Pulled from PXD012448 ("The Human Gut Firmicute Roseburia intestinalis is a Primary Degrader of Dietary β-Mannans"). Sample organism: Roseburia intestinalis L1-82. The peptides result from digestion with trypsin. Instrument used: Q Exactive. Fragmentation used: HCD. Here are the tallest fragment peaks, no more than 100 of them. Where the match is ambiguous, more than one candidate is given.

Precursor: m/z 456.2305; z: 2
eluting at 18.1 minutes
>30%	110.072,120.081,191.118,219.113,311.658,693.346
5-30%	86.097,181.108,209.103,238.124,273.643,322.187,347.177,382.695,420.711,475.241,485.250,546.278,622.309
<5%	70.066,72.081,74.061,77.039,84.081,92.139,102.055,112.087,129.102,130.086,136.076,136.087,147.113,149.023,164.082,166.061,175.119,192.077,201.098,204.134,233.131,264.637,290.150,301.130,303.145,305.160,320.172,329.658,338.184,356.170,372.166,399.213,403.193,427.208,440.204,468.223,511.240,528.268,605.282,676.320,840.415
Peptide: AFAHYRF (confident)
Modifications: none; Formula: C45H58N12O9; Precursor error: +1.6 ppm; Share of listed intensity explained: 81%; Cleavages seen: 5 of 6; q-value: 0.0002; Organism: Roseburia intestinalis; Measured neutral mass: 910.446 Da; Order not shown by the fragments: R6-F7
Fragment ions:
immonium H	110.07
immonium R-NH3	112.09
immonium F	120.08
immonium Y	136.08
int. AH-CO	181.11
a2	191.12
int. AH	209.10
b2	219.11
b3	290.15
int. HY	301.13
y4-NH3(2+)	303.15
y2-NH3	305.16
y4(2+)	311.66
int. YR	320.17
y2	322.19
y5(2+)	347.18
int. FAH	356.17
int. AHY	372.17
a4	399.21
y6(2+)	420.71
b4	427.21
y3-NH3	468.22
y3	485.25
int. AHYR	528.27
y4-NH3	605.28
y4	622.31
y5-NH3	676.32
y5	693.35
y6	840.42